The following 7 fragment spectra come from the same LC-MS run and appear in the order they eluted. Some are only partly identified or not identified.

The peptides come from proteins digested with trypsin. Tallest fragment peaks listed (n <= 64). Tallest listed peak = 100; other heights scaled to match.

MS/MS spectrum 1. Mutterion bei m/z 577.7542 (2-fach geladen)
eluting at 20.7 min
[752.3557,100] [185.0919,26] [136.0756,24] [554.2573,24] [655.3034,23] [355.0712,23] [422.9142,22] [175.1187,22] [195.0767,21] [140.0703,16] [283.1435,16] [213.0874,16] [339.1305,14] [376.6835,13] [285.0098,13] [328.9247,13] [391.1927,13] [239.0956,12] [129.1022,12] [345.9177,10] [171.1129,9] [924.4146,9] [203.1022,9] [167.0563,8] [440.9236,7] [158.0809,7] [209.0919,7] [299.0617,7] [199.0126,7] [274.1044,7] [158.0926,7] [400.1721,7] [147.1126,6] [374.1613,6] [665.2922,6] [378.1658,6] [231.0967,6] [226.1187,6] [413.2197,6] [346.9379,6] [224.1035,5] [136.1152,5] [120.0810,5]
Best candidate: ETGDPTYSER 90%
Theoretical neutral mass: 1153.4887 Da | Bonds covered: 6 of 9 | Measured neutral mass: 1153.494 Da
Peaks accounted for:
[752.3557,100](y6) [185.0919,26](?) [136.0756,24](Imm-Y) [554.2573,24](y4) [655.3034,23](y5) [355.0712,23](?) [422.9142,22](?) [175.1187,22](y1) [195.0767,21](?) [140.0703,16](?) [283.1435,16](?) [213.0874,16](b2-H2O) [339.1305,14](?) [376.6835,13](y6²⁺) [285.0098,13](?) [328.9247,13](?) [391.1927,13](y3) [239.0956,12](?) [129.1022,12](?) [345.9177,10](?) [171.1129,9](?) [924.4146,9](?) [203.1022,9](a2) [167.0563,8](?) [440.9236,7](?) [158.0809,7](?) [209.0919,7](?) [299.0617,7](?) [199.0126,7](?) [274.1044,7](internal-TGD) [158.0926,7](y1-NH3) [400.1721,7](?) [147.1126,6](?) [374.1613,6](?) [665.2922,6](?) [378.1658,6](?) [231.0967,6](b2) [226.1187,6](?) [413.2197,6](?) [346.9379,6](?) [224.1035,5](?) [136.1152,5](?) [120.0810,5](?)

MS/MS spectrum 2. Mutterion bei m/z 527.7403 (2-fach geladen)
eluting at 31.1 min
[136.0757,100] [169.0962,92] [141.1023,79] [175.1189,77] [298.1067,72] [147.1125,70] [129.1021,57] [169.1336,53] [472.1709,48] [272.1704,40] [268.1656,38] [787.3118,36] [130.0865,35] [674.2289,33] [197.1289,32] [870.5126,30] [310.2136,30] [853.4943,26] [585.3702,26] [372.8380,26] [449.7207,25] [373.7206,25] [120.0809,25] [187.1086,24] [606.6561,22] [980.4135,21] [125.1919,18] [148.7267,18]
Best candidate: not identified
Measured neutral mass: 1053.466 Da

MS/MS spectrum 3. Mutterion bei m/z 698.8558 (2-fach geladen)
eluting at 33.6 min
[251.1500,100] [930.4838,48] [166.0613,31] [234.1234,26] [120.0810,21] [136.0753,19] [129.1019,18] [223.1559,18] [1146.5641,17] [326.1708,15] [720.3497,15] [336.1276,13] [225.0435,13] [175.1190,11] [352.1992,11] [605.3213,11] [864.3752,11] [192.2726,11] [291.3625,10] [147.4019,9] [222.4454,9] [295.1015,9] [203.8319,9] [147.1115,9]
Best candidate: LHTDPLDTANATK 95%
Theoretical neutral mass: 1395.6994 Da | Bonds covered: 6 of 12 | Measured neutral mass: 1395.697 Da
Peaks accounted for:
[251.1500,100](b2) [930.4838,48](y9) [166.0613,31](?) [234.1234,26](?) [120.0810,21](?) [136.0753,19](?) [129.1019,18](y1-H2O) [223.1559,18](a2) [1146.5641,17](y11) [326.1708,15](internal-DPL) [720.3497,15](y7) [336.1276,13](?) [225.0435,13](?) [175.1190,11](?) [352.1992,11](b3) [605.3213,11](y6) [864.3752,11](?) [192.2726,11](?) [291.3625,10](?) [147.4019,9](?) [222.4454,9](?) [295.1015,9](?) [203.8319,9](?) [147.1115,9](y1)

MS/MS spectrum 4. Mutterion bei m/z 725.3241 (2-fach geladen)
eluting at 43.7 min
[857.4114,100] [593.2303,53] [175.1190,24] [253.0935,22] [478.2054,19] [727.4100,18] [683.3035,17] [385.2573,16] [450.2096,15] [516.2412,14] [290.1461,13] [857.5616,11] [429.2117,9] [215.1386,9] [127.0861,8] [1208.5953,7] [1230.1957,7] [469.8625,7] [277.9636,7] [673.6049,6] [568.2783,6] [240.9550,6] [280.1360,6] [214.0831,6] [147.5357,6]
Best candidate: (-17.03)-QTQHDPPFPEDR 85%
Theoretical neutral mass: 1448.6321 Da | Bonds covered: 5 of 11 | Measured neutral mass: 1448.634 Da
Peaks accounted for:
[857.4114,100](y7) [593.2303,53](b5) [175.1190,24](y1) [253.0935,22](internal-HD) [478.2054,19](b4) [727.4100,18](?) [683.3035,17](internal-PPFPED) [385.2573,16](?) [450.2096,15](a4) [516.2412,14](y4) [290.1461,13](y2) [857.5616,11](?) [429.2117,9](y7²⁺) [215.1386,9](?) [127.0861,8](?) [1208.5953,7](?) [1230.1957,7](?) [469.8625,7](?) [277.9636,7](?) [673.6049,6](?) [568.2783,6](internal-PPFPE) [240.9550,6](?) [280.1360,6](?) [214.0831,6](?) [147.5357,6](?)

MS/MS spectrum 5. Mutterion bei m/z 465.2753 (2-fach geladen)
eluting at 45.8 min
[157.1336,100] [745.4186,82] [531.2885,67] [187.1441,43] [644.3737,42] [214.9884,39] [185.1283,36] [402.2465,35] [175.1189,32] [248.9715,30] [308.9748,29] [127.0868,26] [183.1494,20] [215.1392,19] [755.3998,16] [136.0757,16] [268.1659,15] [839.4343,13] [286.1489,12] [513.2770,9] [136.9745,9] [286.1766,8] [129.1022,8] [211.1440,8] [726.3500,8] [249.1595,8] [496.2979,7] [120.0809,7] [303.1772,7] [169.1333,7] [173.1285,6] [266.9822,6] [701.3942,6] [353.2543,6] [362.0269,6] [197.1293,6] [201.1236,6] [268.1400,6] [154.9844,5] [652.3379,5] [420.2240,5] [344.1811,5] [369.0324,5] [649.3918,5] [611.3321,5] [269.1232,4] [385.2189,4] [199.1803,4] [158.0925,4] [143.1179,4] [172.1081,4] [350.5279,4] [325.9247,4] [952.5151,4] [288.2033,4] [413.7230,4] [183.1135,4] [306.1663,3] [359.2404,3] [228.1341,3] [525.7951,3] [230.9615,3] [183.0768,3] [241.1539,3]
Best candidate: ALTLEVQR 98%
Theoretical neutral mass: 928.5342 Da | Bonds covered: 6 of 7 | Measured neutral mass: 928.536 Da
Peaks accounted for:
[157.1336,100](a2) [745.4186,82](y6) [531.2885,67](y4) [187.1441,43](internal-LT-CO) [644.3737,42](y5) [214.9884,39](?) [185.1283,36](b2) [402.2465,35](y3) [175.1189,32](y1) [248.9715,30](?) [308.9748,29](?) [127.0868,26](?) [183.1494,20](?) [215.1392,19](internal-LT) [755.3998,16](?) [136.0757,16](?) [268.1659,15](b3-H2O) [839.4343,13](?) [286.1489,12](y2-NH3) [513.2770,9](y4-H2O) [136.9745,9](?) [286.1766,8](b3) [129.1022,8](?) [211.1440,8](?) [726.3500,8](?) [249.1595,8](?) [496.2979,7](?) [120.0809,7](?) [303.1772,7](y2) [169.1333,7](?) [173.1285,6](?) [266.9822,6](?) [701.3942,6](?) [353.2543,6](?) [362.0269,6](?) [197.1293,6](internal-LT-H2O) [201.1236,6](?) [268.1400,6](?) [154.9844,5](?) [652.3379,5](?) [420.2240,5](?) [344.1811,5](internal-TLE) [369.0324,5](?) [649.3918,5](?) [611.3321,5](?) [269.1232,4](?) [385.2189,4](y3-NH3) [199.1803,4](?) [158.0925,4](y1-NH3) [143.1179,4](?) [172.1081,4](?) [350.5279,4](?) [325.9247,4](?) [952.5151,4](?) [288.2033,4](?) [413.7230,4](?) [183.1135,4](?) [306.1663,3](?) [359.2404,3](?) [228.1341,3](internal-VQ) [525.7951,3](?) [230.9615,3](?) [183.0768,3](?) [241.1539,3](?)

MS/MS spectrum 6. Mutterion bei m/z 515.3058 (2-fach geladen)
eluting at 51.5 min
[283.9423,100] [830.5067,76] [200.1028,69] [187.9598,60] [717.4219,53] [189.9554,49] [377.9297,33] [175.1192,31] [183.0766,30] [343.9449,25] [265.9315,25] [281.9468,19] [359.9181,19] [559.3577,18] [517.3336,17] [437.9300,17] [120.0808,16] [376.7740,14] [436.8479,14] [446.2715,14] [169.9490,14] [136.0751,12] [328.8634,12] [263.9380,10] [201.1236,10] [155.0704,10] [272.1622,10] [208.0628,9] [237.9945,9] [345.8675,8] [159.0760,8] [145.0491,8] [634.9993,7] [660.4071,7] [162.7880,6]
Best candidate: AQLGTLALSR 98%
Theoretical neutral mass: 1028.5978 Da | Bonds covered: 6 of 9 | Measured neutral mass: 1028.597 Da
Peaks accounted for:
[283.9423,100](?) [830.5067,76](y8) [200.1028,69](b2) [187.9598,60](?) [717.4219,53](y7) [189.9554,49](?) [377.9297,33](?) [175.1192,31](y1) [183.0766,30](b2-NH3) [343.9449,25](?) [265.9315,25](?) [281.9468,19](?) [359.9181,19](?) [559.3577,18](y5) [517.3336,17](?) [437.9300,17](?) [120.0808,16](?) [376.7740,14](?) [436.8479,14](?) [446.2715,14](y4) [169.9490,14](?) [136.0751,12](?) [328.8634,12](?) [263.9380,10](?) [201.1236,10](?) [155.0704,10](?) [272.1622,10](internal-LGT) [208.0628,9](?) [237.9945,9](?) [345.8675,8](?) [159.0760,8](?) [145.0491,8](?) [634.9993,7](?) [660.4071,7](y6) [162.7880,6](?)

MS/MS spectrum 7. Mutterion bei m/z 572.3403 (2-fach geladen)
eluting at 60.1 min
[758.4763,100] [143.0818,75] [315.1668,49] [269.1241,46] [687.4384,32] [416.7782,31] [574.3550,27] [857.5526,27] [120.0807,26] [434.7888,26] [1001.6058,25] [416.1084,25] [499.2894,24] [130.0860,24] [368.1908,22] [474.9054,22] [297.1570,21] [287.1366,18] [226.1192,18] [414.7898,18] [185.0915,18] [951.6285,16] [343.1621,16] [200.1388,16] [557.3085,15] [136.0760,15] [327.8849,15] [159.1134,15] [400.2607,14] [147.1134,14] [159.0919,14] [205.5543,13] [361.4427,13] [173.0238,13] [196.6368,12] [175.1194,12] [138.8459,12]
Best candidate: unknown
Measured neutral mass: 1142.666 Da